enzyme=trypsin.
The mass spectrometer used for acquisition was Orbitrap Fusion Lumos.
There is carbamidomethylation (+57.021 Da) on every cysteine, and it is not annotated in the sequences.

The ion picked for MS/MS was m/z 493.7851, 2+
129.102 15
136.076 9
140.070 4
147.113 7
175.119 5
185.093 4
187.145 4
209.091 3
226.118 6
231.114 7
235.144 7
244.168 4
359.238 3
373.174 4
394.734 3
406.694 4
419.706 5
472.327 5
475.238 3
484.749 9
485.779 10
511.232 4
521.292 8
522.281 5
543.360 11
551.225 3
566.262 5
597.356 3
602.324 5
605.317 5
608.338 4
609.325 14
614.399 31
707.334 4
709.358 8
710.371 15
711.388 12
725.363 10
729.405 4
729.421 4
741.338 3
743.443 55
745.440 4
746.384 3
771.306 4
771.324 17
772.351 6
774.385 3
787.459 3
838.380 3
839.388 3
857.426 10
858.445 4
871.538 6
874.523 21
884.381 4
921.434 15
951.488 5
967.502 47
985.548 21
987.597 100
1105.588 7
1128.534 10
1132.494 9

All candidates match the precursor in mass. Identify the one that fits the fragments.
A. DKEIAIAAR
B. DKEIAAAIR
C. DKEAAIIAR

C, DKEAAIIAR.

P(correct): 99%
Labelled peaks: y1 (175.119); b2-H2O (226.118); y3 (359.238); b3 (373.174); y4 (472.327); y5 (543.360); y6 (614.399); y7 (743.443); y8 (871.538)